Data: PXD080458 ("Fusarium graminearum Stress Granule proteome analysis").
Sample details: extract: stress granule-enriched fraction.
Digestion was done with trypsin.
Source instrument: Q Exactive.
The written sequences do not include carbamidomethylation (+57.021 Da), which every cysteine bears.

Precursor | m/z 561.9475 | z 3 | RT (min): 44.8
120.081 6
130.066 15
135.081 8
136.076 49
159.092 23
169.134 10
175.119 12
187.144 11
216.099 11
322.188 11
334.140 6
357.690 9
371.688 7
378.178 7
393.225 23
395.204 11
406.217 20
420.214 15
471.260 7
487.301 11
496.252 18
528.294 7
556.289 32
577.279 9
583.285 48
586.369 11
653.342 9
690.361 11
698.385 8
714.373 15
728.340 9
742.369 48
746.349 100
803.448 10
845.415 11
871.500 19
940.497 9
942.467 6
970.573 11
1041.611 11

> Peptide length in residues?
Peptide length = 14 residues.

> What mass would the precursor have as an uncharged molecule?
1682.821 Da, which is the difference m/z − 1.00728 multiplied by 3.

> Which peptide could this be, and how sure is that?
AIHAYWPVYSTYGR (confidence 99%)

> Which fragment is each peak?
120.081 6 none
130.066 15 none
135.081 8 none
136.076 49 Imm-Y
159.092 23 Imm-W
169.134 10 none
175.119 12 y1
187.144 11 none
216.099 11 none
322.188 11 b3
334.140 6 none
357.690 9 none
371.688 7 b6^2
378.178 7 y3-NH3
393.225 23 b4
395.204 11 y3
406.217 20 none
420.214 15 b7^2
471.260 7 none
487.301 11 none
496.252 18 y4
528.294 7 a5
556.289 32 b5
577.279 9 none
583.285 48 y5
586.369 11 none
653.342 9 none
690.361 11 none
698.385 8 none
714.373 15 a6
728.340 9 y6-H2O
742.369 48 b6
746.349 100 y6
803.448 10 none
845.415 11 y7
871.500 19 none
940.497 9 none
942.467 6 y8
970.573 11 none
1041.611 11 none

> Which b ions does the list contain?
b3, b4, b5, b6 and b7.

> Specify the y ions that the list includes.
y1, y3, y4, y5, y6, y7 and y8.

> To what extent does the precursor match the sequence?
Calculated m/z: 561.9475; error: +0.1 ppm.